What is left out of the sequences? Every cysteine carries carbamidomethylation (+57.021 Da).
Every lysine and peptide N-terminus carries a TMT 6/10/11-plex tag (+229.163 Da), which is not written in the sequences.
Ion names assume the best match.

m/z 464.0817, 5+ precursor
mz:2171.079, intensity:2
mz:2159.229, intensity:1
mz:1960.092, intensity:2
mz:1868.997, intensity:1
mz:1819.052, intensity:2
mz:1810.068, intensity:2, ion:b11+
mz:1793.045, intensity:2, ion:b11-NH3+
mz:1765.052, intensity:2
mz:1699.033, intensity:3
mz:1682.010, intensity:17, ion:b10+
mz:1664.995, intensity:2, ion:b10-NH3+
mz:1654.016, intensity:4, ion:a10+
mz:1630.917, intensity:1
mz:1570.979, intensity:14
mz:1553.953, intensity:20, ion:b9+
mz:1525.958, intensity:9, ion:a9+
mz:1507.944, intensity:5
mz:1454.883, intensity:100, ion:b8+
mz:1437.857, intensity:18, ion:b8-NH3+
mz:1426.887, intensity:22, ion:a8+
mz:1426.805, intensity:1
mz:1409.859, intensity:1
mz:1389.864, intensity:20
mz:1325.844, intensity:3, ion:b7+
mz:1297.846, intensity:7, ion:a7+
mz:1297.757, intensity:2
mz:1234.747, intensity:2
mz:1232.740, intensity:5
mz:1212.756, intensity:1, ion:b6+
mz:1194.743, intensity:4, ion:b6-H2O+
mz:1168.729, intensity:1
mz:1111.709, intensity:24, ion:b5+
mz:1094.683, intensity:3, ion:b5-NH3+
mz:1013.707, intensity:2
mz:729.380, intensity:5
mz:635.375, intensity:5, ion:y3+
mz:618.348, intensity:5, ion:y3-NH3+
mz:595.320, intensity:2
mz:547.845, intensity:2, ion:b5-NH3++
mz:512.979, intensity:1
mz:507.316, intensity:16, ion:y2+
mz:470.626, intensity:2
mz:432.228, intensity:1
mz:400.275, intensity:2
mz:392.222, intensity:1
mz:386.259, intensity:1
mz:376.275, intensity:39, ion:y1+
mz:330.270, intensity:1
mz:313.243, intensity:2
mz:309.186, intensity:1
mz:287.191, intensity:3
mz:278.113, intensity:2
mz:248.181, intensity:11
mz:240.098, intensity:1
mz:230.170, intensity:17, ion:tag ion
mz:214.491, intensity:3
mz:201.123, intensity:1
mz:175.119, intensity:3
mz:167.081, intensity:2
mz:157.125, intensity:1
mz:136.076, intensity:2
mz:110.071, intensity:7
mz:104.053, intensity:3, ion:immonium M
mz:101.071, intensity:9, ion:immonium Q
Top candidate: RRKPDTIEVQQMK, 99%
Mods: only the fixed ones | Chemical formula: C92[13C]12H181N26[15N]3O27S | Monoisotopic mass: 2315.3716 Da | Error: +0.2 ppm | Matched intensity: 73% | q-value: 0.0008 | Precursor neutral mass: 2315.372 Da | Order taken from the database: R1-D5

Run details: Taxon: Homo sapiens. The sample: material: esophageal biopsy; multiplexed: Barrett's esophagus, paired adjacent normal and non-Barrett's control biopsies. Digestion protease: trypsin. MS used: Q Exactive HF-X. The software merged each recognised isotope cluster into one peak at charge 1.